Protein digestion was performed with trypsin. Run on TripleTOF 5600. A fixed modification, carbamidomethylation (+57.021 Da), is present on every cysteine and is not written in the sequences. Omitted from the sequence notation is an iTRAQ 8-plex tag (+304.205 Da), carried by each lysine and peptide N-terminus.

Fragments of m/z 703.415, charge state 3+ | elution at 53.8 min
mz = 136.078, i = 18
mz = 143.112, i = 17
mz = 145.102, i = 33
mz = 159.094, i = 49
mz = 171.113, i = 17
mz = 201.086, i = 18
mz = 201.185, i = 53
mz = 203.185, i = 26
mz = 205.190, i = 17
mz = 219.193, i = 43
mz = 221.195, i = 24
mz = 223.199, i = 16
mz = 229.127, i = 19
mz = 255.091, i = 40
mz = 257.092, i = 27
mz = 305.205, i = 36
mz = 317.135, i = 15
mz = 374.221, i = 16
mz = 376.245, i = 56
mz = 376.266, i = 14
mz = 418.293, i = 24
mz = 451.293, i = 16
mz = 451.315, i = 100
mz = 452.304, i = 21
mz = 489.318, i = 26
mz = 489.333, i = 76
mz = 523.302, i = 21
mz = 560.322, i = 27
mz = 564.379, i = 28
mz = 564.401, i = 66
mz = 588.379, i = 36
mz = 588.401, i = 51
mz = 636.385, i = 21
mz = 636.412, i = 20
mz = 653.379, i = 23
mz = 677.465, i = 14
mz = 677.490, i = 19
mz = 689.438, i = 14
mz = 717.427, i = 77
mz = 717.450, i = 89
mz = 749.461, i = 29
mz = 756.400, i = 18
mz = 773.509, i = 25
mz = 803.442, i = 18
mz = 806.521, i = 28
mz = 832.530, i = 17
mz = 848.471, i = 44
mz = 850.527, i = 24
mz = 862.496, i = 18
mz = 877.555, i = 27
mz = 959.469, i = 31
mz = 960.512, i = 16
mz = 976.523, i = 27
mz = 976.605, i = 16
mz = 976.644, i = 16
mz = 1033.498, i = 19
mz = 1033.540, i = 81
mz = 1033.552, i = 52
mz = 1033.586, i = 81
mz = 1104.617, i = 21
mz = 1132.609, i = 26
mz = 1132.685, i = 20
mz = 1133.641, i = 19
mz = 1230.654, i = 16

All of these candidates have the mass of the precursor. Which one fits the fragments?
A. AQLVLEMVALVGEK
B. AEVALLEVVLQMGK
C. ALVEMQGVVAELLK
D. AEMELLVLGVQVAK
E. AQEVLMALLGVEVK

ALVEMQGVVAELLK, listed as C.

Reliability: secure, 99%
Assigned peaks: y1 (451.32) | y2 (564.40) | y3 (677.49) | y4 (806.52) | y5 (877.56) | y6 (976.64) | b1 (376.25) | b2 (489.33) | b3 (588.40) | b4 (717.45) | b5 (848.47) | b7 (1033.55)